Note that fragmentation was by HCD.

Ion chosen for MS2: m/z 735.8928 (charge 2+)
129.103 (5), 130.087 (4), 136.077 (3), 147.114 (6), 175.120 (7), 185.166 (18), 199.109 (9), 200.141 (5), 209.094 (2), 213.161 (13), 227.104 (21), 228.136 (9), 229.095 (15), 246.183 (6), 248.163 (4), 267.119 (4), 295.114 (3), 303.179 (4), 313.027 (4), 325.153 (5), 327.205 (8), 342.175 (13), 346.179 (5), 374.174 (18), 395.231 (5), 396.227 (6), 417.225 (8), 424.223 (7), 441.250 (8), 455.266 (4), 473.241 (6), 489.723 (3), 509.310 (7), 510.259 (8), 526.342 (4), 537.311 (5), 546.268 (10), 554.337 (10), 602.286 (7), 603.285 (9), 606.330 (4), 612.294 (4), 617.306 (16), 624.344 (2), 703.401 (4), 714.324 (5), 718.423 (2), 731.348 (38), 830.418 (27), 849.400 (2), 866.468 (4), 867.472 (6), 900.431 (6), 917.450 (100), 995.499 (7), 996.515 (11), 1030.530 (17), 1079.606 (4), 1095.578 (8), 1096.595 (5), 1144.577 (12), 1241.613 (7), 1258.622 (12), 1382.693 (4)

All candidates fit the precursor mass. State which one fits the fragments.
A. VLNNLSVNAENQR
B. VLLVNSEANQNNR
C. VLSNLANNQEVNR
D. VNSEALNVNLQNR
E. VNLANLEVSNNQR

A, i.e. VLNNLSVNAENQR.

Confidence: confident, 99%
Explained peaks:
175.120 y1
185.166 a2
200.141 internal LN-CO
213.161 b2
228.136 internal LN
229.095 internal NN
303.179 y2
327.205 b3
417.225 y3
424.223 b4-NH3
441.250 b4
455.266 internal LNNL
526.342 a5
537.311 b5-NH3
546.268 y4
554.337 b5
617.306 y5
624.344 b6-NH3
714.324 y6-NH3
731.348 y6
830.418 y7
900.431 y8-NH3
917.450 y8
1030.530 y9
1144.577 y10
1258.622 y11